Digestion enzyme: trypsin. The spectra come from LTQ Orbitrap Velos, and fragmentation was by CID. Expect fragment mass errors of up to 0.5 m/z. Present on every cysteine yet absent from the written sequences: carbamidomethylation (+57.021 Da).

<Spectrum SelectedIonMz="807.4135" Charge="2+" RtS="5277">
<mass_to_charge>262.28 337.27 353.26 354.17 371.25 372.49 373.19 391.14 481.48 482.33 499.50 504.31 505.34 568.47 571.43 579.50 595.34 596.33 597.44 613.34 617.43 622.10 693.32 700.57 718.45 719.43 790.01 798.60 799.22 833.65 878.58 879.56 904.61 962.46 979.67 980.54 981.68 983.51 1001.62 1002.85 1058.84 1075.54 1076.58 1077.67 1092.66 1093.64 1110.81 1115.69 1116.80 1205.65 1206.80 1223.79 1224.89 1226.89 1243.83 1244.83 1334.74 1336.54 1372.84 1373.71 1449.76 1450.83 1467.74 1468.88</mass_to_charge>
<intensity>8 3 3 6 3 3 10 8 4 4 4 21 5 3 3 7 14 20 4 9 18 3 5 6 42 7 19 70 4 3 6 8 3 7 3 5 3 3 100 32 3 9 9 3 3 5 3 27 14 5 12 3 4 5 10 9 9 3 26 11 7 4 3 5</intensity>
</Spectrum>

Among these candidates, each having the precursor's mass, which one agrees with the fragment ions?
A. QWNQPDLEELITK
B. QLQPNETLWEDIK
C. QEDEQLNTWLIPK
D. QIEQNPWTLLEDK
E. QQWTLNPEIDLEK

Final answer: D, QIEQNPWTLLEDK. Matched b and y ions: 1 for A, 6 for B, 2 for C, 17 for D and 4 for E.

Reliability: 0.99
Annotated peaks:
262.28	y2
353.26	b3-H2O
354.17	b3-NH3
371.25	b3
373.19	y3-H2O
391.14	y3
504.31	y4
505.34	y4 iso1
595.34	b5-H2O
596.33	b5-NH3
597.44	b5-NH3 iso1
613.34	b5
617.43	y5
693.32	b6-NH3
700.57	y6-H2O
718.45	y6
719.43	y6 iso1
798.60	parent-H2O++
878.58	b7-H2O
879.56	b7-NH3
904.61	y7
979.67	b8-H2O
980.54	b8-NH3
981.68	b8-NH3 iso1
983.51	y8-H2O
1001.62	y8
1092.66	b9-H2O
1093.64	b9-NH3
1115.69	y9
1116.80	y9 iso1
1205.65	b10-H2O
1206.80	b10-NH3
1223.79	b10
1243.83	y10
1244.83	y10 iso1
1334.74	b11-H2O
1372.84	y11
1373.71	y11 iso1
1449.76	b12-H2O
1468.88	y12-NH3